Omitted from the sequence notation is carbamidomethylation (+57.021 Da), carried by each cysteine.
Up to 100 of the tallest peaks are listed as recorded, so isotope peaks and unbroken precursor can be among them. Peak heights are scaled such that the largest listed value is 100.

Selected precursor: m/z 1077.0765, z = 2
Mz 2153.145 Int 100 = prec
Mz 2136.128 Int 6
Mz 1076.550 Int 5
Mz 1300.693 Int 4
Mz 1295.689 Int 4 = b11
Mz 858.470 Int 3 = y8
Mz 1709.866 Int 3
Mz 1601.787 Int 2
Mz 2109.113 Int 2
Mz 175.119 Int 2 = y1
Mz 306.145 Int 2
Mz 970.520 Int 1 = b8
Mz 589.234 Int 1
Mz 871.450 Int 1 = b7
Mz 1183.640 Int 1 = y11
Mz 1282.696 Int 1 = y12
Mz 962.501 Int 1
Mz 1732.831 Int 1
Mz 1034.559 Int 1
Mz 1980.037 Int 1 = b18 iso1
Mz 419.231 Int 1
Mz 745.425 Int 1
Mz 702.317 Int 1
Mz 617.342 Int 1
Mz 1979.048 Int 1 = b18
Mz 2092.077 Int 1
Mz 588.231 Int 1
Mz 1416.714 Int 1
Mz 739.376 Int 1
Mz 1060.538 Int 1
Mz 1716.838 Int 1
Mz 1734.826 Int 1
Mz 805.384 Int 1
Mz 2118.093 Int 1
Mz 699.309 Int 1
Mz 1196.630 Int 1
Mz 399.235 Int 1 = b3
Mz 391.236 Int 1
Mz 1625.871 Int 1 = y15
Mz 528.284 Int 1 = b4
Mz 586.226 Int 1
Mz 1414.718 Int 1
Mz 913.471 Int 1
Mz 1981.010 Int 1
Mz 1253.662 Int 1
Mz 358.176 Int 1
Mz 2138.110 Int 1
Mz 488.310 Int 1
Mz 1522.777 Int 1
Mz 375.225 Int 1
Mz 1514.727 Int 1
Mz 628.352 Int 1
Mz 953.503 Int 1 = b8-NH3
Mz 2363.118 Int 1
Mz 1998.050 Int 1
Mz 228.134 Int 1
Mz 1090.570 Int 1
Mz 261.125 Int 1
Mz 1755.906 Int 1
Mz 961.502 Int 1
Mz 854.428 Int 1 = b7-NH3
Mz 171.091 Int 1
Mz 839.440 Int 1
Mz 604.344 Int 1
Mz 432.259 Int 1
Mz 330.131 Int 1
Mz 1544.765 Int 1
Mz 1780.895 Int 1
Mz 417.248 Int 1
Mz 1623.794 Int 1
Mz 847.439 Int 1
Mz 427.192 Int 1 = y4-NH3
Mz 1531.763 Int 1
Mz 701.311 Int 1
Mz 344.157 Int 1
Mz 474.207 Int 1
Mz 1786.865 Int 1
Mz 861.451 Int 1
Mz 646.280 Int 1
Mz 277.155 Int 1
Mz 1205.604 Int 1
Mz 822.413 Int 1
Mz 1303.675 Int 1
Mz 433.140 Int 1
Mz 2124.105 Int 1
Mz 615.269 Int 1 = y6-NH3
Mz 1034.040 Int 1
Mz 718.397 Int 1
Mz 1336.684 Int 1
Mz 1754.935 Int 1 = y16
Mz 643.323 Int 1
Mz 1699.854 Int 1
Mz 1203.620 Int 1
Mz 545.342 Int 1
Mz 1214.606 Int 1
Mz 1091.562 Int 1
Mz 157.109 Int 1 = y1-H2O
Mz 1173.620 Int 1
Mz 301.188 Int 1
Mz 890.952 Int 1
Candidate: RIEELTEVPIDIISTGPDR (prob. 60%)
Observed mass: 2152.138 Da

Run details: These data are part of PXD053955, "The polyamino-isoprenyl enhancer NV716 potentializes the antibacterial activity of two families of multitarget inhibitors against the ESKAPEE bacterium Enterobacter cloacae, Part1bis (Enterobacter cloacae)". Sample organism: Enterobacter cloacae. Conditions of this sample: strain: ATCC 23355; material: cell lysate; extract: streptavidin enrichment of click-labelled proteins. Digestion of the proteins employed trypsin. The measurements were made on Q Exactive Plus. These are deconvoluted peaks, so an ion of higher charge, the precursor included, can appear at its 1+ m/z.